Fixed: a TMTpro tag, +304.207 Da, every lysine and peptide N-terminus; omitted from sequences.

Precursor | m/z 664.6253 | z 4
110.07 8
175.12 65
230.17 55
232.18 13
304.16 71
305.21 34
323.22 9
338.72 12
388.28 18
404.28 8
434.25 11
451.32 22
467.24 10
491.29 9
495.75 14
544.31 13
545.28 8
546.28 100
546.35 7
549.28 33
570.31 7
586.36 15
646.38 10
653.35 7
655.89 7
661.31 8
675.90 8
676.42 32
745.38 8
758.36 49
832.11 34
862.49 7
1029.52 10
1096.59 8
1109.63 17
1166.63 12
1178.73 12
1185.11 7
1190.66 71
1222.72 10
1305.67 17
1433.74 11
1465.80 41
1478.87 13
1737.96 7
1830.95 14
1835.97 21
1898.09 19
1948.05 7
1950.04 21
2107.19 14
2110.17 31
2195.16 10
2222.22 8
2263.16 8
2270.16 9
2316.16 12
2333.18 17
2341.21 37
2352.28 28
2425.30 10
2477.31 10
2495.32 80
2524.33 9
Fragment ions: 175.12 -> y1+ +R | 304.16 -> y2+ +E | 546.28 -> y4+ +LE | 661.31 -> y5+ +D | 758.36 -> y6+ +P | 1190.66 -> y7+ +K | 653.35 -> y8++ +D | 1433.74 -> y9+ +Q | 2107.19 -> y12+ +KQL | 2222.22 -> y13+ +D | 434.25 -> b1+ +E | 549.28 -> b2+ +D | 491.29 -> b3++ +K | 1109.63 -> b4+ +Q | 1222.72 -> b5+ +L | 675.90 -> b6++ +Q | 1465.80 -> b7+ +D | 1898.09 -> b8+ +K | 2110.17 -> b10+ +PD | 2352.28 -> b12+ +LE | 305.21 -> intact tag
Possible peptides:
- EDKQLQDKPDLEER [very high, 99%]
Modified residues: only the fixed ones | Calculated monoisotopic mass: 2654.4697 Da | Precursor error: +0.9 ppm | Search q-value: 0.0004 | Source protein: Calcium-independent phospholipase A2-gamma (Pnpla8, Q8K1N1) | Protein positions: 224-237 | Species: Mus musculus | Residues the ladder does not order: L11-E12

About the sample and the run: The sample comes from Mus musculus. Sample details: strain: C57BL/6J; genotype: wild type; mixed in run: ages 6, 15, 24 and 30 months. For digestion, trypsin was used. Acquisition instrument: Orbitrap Fusion Lumos.